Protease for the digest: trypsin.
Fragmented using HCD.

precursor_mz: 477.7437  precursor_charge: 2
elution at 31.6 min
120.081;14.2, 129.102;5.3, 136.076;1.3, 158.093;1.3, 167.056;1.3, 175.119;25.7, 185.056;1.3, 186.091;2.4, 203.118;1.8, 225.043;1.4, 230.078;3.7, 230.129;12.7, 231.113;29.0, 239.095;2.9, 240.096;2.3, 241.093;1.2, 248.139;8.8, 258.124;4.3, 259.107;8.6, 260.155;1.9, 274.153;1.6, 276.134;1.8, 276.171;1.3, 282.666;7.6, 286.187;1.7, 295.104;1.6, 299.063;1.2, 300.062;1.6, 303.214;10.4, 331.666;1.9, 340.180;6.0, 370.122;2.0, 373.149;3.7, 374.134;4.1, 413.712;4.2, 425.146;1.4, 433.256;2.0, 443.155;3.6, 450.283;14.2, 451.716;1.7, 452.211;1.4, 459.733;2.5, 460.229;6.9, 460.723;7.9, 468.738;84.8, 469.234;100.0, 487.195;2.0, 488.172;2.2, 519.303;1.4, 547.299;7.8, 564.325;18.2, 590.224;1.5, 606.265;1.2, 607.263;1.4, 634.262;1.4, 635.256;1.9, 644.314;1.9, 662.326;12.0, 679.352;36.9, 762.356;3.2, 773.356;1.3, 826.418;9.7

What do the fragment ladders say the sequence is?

Precursor record: m/z 477.7437 | charge 2+ | neutral mass 953.473 Da.

y-ion ladder, read starting at the C-terminus, from H2O plus a proton (19.018):
y1 175.119: +156.101 = R
y2 303.214: +128.095 = K
y3 450.283: +147.069 = F
y4 564.325: +114.042 = N
y5 679.352: +115.027 = D
y6 826.418: +147.066 = F
MH+ - last y ion: 128.06 = Q

With a calculated mass of 953.472 Da, QFDNFKR is the matched peptide.

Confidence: very high
Ions assigned: 120.08 -> immonium F; 158.09 -> y1-NH3; 175.12 -> y1; 230.08 -> internal DN; 248.14 -> a2; 258.12 -> b2-H2O; 259.11 -> b2-NH3; 274.15 -> y4-NH3++; 276.13 -> b2; 276.17 -> internal FK; 282.67 -> y4++; 286.19 -> y2-NH3; 303.21 -> y2; 331.67 -> y5-NH3++; 340.18 -> y5++; 373.15 -> b3-H2O; 374.13 -> b3-NH3; 413.71 -> y6++; 433.26 -> y3-NH3; 450.28 -> y3; 468.74 -> prec-H2O++; 469.23 -> prec-NH3++; 487.20 -> b4-H2O; 488.17 -> b4-NH3; 547.30 -> y4-NH3; 564.33 -> y4; 634.26 -> b5-H2O; 662.33 -> y5-NH3; 679.35 -> y5; 762.36 -> b6-H2O; 826.42 -> y6